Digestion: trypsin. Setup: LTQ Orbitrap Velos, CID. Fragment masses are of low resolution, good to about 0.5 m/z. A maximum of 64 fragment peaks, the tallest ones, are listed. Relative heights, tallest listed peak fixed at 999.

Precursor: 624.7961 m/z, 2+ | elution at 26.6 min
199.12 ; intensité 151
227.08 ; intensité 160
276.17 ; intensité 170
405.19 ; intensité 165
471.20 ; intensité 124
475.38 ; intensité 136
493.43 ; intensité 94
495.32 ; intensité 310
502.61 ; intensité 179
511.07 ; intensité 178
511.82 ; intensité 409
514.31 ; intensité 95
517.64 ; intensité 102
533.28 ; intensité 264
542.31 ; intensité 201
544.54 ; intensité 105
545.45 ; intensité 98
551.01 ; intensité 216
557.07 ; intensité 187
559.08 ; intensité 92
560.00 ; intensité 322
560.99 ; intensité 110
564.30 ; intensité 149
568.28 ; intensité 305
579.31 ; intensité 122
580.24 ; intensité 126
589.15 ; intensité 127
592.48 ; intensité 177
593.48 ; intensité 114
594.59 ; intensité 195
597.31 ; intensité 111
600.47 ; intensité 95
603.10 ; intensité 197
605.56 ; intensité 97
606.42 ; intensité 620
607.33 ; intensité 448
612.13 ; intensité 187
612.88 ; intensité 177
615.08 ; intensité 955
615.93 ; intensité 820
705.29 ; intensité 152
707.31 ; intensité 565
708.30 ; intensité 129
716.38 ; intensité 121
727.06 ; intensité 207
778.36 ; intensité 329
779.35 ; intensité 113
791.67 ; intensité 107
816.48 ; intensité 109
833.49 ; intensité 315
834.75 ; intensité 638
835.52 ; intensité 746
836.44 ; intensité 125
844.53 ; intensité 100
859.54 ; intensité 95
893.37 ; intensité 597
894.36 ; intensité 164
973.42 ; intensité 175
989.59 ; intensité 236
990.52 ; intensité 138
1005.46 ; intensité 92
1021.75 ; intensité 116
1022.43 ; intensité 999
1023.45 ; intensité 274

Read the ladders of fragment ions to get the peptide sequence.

The precursor appears at m/z 624.7961 with charge 2+; its neutral mass is 1247.578 Da.

The y-ion series, read from the C-terminus, with a start of 19.018 (water plus a proton):
y2 276.17: +257.15 = a mass that would fit A + W, or E + K/Q, or R + T
y3 405.19: +129.02 = E
y4 533.28: +128.09 = K/Q
y5 707.31: +174.03 = C(+71.04)
y6 778.36: +71.05 = A
y7 893.37: +115.01 = D
y8 1022.43: +129.06 = E
From: last y ion; to: whole peptide (MH+); difference: 226.15 = a mass that would fit E + P, or L/I + L/I

b ions: N-terminus first, starting mass one proton (1.007):
b2 227.08: +226.07 = a mass that would fit E + P, or L/I + L/I
b4 471.20: +244.12 = a mass that would fit D + E, or F + P, or L/I + M, or M(+15.99) + P
b5 542.31: +71.11 = A
b6 716.38: +174.07 = C(+71.04)
b7 844.53: +128.15 = K/Q
b8 973.42: +128.89 = E
How far from the last b ion to MH+ minus water? 257.15 = a mass that would fit A + W, or E + K/Q, or R + T

These steps get as far as [gap 226.07]EDAC[Propionamide](K/Q)E[gap 257.15], leaving the gaps open.

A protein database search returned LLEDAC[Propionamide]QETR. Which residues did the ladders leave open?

Gap 226.07 -> LL (226.168)
Gap 257.15 -> TR (257.149)
Calculated mass 1247.582 Da; observed 1247.578 Da.

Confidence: secure
Assignments: 199.12 a2; 227.08 b2; 276.17 y2; 405.19 y3; 471.20 b4; 511.82 y8 2+; 514.31 a5; 533.28 y4; 542.31 b5; 568.28 y9 2+; 707.31 y5; 708.30 y5 M+1; 716.38 b6; 778.36 y6; 779.35 y6 M+1; 844.53 b7; 893.37 y7; 894.36 y7 M+1; 973.42 b8; 1022.43 y8; 1023.45 y8 M+1